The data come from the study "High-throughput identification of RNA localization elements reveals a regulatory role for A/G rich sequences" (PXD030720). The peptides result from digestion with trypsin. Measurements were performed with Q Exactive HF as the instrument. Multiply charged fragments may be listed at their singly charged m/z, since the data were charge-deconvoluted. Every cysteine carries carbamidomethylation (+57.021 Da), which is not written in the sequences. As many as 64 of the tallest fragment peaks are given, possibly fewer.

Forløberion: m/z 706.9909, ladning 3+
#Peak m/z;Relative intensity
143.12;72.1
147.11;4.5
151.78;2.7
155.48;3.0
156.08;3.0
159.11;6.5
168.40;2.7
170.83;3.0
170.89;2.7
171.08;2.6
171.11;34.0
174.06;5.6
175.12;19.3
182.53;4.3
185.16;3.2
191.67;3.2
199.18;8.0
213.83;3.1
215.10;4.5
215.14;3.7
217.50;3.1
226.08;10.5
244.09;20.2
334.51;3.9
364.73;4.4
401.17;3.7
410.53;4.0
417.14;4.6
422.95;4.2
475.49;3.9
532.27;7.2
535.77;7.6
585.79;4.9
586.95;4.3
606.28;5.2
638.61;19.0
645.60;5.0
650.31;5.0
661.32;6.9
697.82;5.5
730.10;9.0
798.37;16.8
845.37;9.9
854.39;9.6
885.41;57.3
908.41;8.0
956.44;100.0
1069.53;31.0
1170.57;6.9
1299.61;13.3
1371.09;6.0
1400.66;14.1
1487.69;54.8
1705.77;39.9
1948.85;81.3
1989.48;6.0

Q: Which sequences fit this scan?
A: AVDQW[+31.9898]STETIASHEDIER [85%]; alternatively other [15%]

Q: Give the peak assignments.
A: 143.12 is a2 | 171.11 is b2 | 175.12 is y1 | 215.10 is VD internal | 215.14 is TI internal | 244.09 is DQ internal | 532.27 is y4 | 585.79 is y10++ | 650.31 is y11++ | 661.32 is y5 | 798.37 is y6 | 885.41 is y7 | 908.41 is b16++ | 956.44 is y8 | 1069.53 is y9 | 1170.57 is y10 | 1299.61 is y11 | 1400.66 is y12 | 1487.69 is y13 | 1705.77 is y14 | 1948.85 is y16

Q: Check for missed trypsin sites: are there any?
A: No, none.

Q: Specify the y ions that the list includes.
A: y1, y4, y5, y6, y7, y8, y9, y10, y11, y12, y13, y14 and y16.